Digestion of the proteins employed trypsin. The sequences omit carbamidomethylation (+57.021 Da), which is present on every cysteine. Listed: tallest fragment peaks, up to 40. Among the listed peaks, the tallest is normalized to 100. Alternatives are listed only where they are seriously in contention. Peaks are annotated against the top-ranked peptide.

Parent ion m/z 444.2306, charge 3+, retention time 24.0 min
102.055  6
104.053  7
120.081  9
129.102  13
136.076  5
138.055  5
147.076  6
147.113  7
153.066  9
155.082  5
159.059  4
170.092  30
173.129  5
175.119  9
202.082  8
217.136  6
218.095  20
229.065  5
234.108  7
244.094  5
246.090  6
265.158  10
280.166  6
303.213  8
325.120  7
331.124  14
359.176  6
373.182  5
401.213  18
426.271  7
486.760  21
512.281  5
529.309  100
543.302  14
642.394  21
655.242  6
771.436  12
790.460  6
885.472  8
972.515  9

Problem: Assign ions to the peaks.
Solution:
147.113: y1
303.213: y2
529.309: y4
265.158: y4 2+
642.394: y5
771.436: y6
885.472: y7
972.515: y8
486.760: y8 2+
543.302: y9 2+
246.090: b2
359.176: b3
129.102: y1-H2O
512.281: y4-NH3
229.065: b2-NH3
218.095: a2
202.082: SN internal
244.094: NE internal
331.124: SNE internal
102.055: E immonium
104.053: M immonium

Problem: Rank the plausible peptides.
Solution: NMLSNELPERK
Assignment confidence: almost certain

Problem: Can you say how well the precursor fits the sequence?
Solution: The m/z calculates to 444.2310, so the error is -0.8 ppm.